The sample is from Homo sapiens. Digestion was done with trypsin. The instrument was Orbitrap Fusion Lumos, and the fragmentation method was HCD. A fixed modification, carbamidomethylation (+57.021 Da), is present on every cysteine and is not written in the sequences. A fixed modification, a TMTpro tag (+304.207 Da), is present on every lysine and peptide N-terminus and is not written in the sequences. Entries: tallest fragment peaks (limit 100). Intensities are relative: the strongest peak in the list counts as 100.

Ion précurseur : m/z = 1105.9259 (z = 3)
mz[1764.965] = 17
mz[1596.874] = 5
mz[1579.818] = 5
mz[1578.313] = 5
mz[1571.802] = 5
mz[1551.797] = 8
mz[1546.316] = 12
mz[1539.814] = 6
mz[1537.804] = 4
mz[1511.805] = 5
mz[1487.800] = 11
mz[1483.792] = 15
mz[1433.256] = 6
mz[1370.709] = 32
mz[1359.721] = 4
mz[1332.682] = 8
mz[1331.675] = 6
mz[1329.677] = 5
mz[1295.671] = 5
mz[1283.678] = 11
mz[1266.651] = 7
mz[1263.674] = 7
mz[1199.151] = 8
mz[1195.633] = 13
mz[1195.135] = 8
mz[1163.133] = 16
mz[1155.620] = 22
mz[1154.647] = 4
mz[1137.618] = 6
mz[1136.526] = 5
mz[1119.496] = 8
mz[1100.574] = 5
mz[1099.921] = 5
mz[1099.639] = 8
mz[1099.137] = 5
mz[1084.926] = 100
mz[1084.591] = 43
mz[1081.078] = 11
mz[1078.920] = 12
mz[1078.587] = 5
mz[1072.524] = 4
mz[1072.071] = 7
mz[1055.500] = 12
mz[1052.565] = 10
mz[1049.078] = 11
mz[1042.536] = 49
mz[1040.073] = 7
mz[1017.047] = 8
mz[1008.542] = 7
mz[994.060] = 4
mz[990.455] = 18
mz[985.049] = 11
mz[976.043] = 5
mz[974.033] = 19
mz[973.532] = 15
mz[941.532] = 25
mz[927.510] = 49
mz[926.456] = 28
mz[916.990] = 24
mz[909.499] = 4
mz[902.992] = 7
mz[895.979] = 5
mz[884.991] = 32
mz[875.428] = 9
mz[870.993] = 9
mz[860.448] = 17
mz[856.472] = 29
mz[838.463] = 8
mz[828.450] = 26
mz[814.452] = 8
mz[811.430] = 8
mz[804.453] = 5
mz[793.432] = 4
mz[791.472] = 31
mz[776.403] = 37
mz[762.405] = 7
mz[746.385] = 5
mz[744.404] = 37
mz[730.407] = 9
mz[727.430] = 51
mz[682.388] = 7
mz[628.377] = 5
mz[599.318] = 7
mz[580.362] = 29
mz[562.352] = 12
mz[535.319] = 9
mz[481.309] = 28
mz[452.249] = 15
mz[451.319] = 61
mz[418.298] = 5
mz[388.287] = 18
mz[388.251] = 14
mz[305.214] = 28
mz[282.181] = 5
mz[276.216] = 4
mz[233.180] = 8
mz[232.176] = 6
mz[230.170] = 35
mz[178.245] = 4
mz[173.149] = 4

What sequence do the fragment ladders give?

A precursor at m/z 1105.9259 with charge 3+ means a neutral mass of 3314.756 Da.

y ions read from the C-terminal end; the starting point is water plus a proton (19.018):
y1 451.319: +432.301 = K(+304.21)
y2 580.362: +129.043 = E
y3 727.430: +147.068 = F
y4 856.472: +129.042 = E
y5 927.510: +71.038 = A
y6 1042.536: +115.026 = D
y7 1155.620: +113.084 = L/I
y8 1283.678: +128.058 = Q
y9 1370.709: +87.031 = S
y10 1483.792: +113.083 = L/I
y11 1596.874: +113.082 = L/I
y13 1764.965: +168.091 = a gap that may be A + P (this step gives no order)
The last y ion falls 1550.80 short of MH+, which corresponds to a gap, not read here

We read the b series from the N-terminus, starting from a proton (1.007):
b1 452.249: +451.242 = M(+15.99) with the terminal +304.21
b2 599.318: +147.069 = F
b3 746.385: +147.067 = F
b4 875.428: +129.043 = E
b5 990.455: +115.027 = D
b6 1119.496: +129.041 = E
b7 1551.797: +432.301 = K(+304.21)

Result: M(+15.99)FFEDEK[gap 168.091]LLSQLDAEFEK, incomplete where a mass is shown. L stands for leucine or isoleucine, which have the same mass.

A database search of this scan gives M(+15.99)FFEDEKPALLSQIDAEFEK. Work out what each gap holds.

- PA: calculated 168.090, observed 168.091
Its calculated mass is 3314.757 Da, and the precursor gives 3314.756.

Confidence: 0.99
Peak annotations: 282.181 -> internal-PAL, 305.214 -> intact tag, 451.319 -> y1, 452.249 -> b1, 535.319 -> b2-CH4SO, 562.352 -> y2-H2O, 580.362 -> y2, 599.318 -> b2, 682.388 -> b3-CH4SO, 727.430 -> y3, 746.385 -> b3, 776.403 -> b7²⁺, 811.430 -> b4-CH4SO, 838.463 -> y4-H2O, 856.472 -> y4, 860.448 -> b9²⁺, 875.428 -> b4, 909.499 -> y5-H2O, 916.990 -> b10²⁺, 926.456 -> b5-CH4SO, 927.510 -> y5, 973.532 -> b11²⁺, 974.033 -> b11²⁺ 13C, 990.455 -> b5, 1008.542 -> b12-NH3²⁺, 1017.047 -> b12²⁺, 1042.536 -> y6, 1055.500 -> b6-CH4SO, 1072.071 -> b13-H2O²⁺, 1081.078 -> b13²⁺, 1084.591 -> p-CH4SO³⁺, 1084.926 -> p-CH4SO³⁺ 13C, 1099.137 -> y14²⁺, 1099.639 -> y14²⁺ 13C, 1099.921 -> p-H2O³⁺, 1119.496 -> b6, 1137.618 -> b14²⁺, 1154.647 -> y15-H2O²⁺, 1155.620 -> y7, 1195.135 -> b15²⁺, 1195.633 -> b15²⁺ 13C, 1266.651 -> y8-NH3, 1283.678 -> y8, 1370.709 -> y9, 1483.792 -> y10, 1487.800 -> b7-CH4SO, 1551.797 -> b7, 1596.874 -> y11, 1764.965 -> y13